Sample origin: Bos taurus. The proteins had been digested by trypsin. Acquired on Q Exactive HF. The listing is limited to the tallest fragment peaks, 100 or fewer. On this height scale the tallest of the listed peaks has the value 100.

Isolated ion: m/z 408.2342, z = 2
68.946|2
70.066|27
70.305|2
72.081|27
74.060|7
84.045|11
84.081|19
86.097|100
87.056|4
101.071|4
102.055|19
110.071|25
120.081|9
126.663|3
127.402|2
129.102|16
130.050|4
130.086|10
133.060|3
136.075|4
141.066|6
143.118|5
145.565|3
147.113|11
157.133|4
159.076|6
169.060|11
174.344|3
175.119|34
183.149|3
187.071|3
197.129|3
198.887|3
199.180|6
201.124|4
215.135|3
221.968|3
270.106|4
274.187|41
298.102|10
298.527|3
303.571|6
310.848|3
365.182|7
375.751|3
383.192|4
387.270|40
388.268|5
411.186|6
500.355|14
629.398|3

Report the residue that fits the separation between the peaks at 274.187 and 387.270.
The distance between the peaks is 113.083, which fits the residue mass of leucine or isoleucine (L/I), 113.084.

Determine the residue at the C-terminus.
Arginine [R].

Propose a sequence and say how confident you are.
1) EGELLVR: 99%

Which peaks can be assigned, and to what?
72.081 [immonium V], 84.045 [immonium E-18], 86.097 [immonium L/I], 102.055 [a1], 159.076 [a2], 169.060 [b2-18], 175.119 [y1], 187.071 [b2], 274.187 [y2], 298.102 [b3-18], 387.270 [y3], 411.186 [b4-18], 500.355 [y4], 629.398 [y5]

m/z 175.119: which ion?
Ion: y1. m/z: 175.119. Corresponds to the last residue (R), charge 1+.

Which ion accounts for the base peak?
The peak at m/z 86.097 is the ion immonium L/I, which here means the immonium ion of leucine or isoleucine.

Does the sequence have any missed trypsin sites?
Count: 0.